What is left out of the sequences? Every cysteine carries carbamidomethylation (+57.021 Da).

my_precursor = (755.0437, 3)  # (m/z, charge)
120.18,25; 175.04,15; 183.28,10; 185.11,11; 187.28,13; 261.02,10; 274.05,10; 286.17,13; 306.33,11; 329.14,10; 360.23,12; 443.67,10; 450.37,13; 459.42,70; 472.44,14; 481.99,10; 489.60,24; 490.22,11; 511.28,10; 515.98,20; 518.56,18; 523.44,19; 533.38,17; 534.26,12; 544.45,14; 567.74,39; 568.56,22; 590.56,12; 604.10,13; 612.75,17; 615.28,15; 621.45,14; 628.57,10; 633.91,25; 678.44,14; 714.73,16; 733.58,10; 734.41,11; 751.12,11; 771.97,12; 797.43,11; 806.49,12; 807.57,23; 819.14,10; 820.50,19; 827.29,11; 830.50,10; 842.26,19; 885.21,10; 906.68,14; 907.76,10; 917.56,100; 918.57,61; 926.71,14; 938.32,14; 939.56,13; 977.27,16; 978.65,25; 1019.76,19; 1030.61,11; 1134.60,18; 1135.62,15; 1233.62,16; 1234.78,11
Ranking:
- VDDPFRFADAVLPTWTQER - 0.90
PTMs: none | Calculated monoisotopic mass: 2262.1069 Da | Precursor mass error: +1.0 ppm | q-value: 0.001 | From protein: L,D-TPase catalytic domain-containing protein (TK0001_3041, A0A2N9AQP9) | Position in protein: 499-517 | Observed mass: 2262.109 Da | Order not fixed by the main ion series: V1-A10, T16-R19
Fragment assignments:
* 120.18 = immonium F
* 187.28 = a2
* 360.23 = y5++
* 459.42 = y7++
* 515.98 = y8++
* 523.44 = b9-H2O++
* 533.38 = y4
* 567.74 = b10++
* 820.50 = y6
* 917.56 = y7
* 918.57 = y7 M+1
* 1030.61 = y8
* 1134.60 = b10
* 1135.62 = b10 M+1
* 1233.62 = b11
* 1234.78 = b11 M+1

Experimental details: Species: Methylorubrum extorquens PA1. Digestion protease: trypsin. MS2 spectra: HCD, acquired on Orbitrap Fusion. Fragments were measured at unit resolution, so match them within 0.5 m/z.